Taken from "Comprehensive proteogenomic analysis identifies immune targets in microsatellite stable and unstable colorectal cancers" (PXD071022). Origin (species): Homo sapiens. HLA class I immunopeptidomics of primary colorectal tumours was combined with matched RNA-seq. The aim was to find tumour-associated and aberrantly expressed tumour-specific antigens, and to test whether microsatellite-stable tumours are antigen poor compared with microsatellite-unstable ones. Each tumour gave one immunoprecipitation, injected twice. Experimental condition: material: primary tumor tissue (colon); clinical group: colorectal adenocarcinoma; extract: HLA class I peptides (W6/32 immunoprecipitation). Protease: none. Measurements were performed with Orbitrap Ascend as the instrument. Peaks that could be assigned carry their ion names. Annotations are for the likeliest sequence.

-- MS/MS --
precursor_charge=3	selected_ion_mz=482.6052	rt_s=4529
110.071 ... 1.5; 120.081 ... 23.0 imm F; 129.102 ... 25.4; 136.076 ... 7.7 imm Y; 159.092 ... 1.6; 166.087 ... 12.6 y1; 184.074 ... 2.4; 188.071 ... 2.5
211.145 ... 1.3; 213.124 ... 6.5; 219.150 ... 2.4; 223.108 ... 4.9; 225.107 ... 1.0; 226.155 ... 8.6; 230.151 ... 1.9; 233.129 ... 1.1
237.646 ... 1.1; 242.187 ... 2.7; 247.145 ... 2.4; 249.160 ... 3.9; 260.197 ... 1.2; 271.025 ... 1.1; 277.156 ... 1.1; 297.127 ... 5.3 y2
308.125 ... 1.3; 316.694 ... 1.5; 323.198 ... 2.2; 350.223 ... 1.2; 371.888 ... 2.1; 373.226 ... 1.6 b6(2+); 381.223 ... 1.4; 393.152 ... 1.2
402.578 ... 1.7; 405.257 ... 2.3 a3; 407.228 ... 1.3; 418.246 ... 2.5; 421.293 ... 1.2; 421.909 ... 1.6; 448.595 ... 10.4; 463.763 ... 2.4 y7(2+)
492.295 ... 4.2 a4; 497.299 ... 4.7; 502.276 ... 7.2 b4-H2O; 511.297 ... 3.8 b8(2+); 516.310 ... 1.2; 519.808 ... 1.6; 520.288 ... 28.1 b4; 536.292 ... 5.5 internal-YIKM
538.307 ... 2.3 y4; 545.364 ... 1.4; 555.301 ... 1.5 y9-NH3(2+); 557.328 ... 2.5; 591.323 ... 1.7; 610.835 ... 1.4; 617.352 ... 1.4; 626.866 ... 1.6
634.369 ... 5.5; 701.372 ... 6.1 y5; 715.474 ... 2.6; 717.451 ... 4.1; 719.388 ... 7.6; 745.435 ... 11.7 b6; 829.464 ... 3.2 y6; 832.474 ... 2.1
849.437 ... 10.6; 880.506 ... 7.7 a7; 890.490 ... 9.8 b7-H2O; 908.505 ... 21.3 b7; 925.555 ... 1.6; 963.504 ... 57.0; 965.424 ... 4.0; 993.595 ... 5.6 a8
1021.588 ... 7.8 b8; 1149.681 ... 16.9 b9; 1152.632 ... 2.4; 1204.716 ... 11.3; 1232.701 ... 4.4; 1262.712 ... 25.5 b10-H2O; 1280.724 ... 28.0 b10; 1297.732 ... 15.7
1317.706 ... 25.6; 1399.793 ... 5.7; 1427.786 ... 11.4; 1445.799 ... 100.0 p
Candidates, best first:
1) RYLSPKYIKMF (0.99)
Calculated monoisotopic mass: 1444.7901 Da
Precursor error: +2.6 ppm
Share of listed intensity explained: 55%
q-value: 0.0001
Protein match: Eukaryotic initiation factor 4A-I (EIF4A1, P60842)
Location: 169-179
Species: Homo sapiens
Measured neutral mass: 1444.794 Da
Stretches of unproven order: R1-S4